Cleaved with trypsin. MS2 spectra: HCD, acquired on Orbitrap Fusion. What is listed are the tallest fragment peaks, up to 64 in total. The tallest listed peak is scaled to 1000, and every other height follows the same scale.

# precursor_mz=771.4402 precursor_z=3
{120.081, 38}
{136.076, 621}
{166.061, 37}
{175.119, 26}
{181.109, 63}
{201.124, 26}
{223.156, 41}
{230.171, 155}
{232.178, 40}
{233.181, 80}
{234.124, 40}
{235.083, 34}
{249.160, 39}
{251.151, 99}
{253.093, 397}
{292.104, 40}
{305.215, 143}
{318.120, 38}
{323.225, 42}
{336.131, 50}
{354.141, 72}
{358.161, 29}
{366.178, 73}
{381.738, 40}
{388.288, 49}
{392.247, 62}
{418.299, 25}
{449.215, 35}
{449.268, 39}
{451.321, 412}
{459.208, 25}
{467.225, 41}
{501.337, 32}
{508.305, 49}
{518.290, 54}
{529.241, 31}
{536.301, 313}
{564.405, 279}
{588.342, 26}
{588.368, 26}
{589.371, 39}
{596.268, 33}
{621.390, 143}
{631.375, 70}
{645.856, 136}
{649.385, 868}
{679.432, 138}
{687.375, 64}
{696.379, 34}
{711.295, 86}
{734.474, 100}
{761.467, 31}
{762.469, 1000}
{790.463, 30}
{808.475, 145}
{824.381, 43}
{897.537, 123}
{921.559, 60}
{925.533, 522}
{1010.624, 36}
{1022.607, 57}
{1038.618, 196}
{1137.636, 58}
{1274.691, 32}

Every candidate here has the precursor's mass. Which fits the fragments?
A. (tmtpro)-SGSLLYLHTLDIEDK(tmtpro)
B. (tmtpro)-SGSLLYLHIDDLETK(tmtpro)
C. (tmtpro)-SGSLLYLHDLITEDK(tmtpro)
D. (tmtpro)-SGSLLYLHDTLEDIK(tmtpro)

Answer: D

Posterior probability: 0.99
Interpreted peaks: b5 at 762.469, b4 at 649.385, immonium Y at 136.076, b6 at 925.533, y1 at 451.321, HD internal at 253.093, b3 at 536.301, y2 at 564.405, b7 at 1038.618, y4 at 808.475, cleaved tag at 305.215, a4 at 621.390, y3 at 679.432, b9++ at 645.856, a6 at 897.537, a5 at 734.474, LH internal at 251.151, LHD internal at 366.178, HDT internal at 354.141, b4-H2O at 631.375, b10-H2O++ at 687.375, b1 at 392.247, y5 at 921.559, y7 at 1137.636, y6 at 1022.607, b3-H2O at 518.290, HDT-H2O internal at 336.131, a3 at 508.305, LH-CO internal at 223.156, LHDT internal at 467.225, b2 at 449.268, a7 at 1010.624, b10++ at 696.379, y8 at 1274.691, YLHD internal at 529.241, y4-H2O at 790.463, LED internal at 358.161, SL internal at 201.124, b8++ at 588.342, DTLE internal at 459.208